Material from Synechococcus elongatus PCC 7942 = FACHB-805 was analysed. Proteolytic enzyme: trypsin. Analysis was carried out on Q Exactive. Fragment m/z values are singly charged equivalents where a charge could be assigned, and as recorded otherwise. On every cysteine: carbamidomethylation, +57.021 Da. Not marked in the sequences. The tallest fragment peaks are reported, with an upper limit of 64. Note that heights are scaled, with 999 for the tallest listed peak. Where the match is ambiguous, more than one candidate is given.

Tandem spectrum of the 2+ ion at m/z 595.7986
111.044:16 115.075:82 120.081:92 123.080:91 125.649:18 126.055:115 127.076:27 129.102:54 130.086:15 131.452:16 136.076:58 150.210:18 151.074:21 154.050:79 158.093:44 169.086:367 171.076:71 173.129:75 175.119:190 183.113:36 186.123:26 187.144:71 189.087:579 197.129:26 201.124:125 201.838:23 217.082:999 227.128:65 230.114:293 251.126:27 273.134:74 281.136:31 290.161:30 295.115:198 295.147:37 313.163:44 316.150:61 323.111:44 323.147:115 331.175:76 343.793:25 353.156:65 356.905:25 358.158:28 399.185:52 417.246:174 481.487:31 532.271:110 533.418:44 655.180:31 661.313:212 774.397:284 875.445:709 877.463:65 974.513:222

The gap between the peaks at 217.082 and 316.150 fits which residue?
The step is 99.068; valine (V) has residue mass 99.068 and matches it.

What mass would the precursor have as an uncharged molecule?
Neutral mass: 1189.583 Da; formula: (m/z − 1.00728) × 2.

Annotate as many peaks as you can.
[(175.119, "y1 +R"), (417.246, "y3 +IQ[Deamidated]"), (532.271, "y4 +D"), (661.313, "y5 +E"), (774.397, "y6 +L"), (875.445, "y7 +T"), (974.513, "y8 +V"), (217.082, "b2 +SE"), (316.150, "b3 +V"), (158.093, "y1-NH3"), (399.185, "b4-H2O"), (189.087, "a2"), (173.129, "int(VT-CO)"), (183.113, "int(VT-H2O)"), (201.124, "int(VT)"), (358.158, "int(LED)")]

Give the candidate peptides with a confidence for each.
SEVTLEDIQ[Deamidated]R [98%]

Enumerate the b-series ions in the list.
b2 and b3.

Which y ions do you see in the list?
y1, y3, y4, y5, y6, y7 and y8.

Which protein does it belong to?
Mg-protoporphyrin IX chelatase (Synpcc7942_0583, Q31QQ4), residues 308 to 317.

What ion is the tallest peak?
m/z 217.082: b2, the first 2 residues (SE), charge 1+.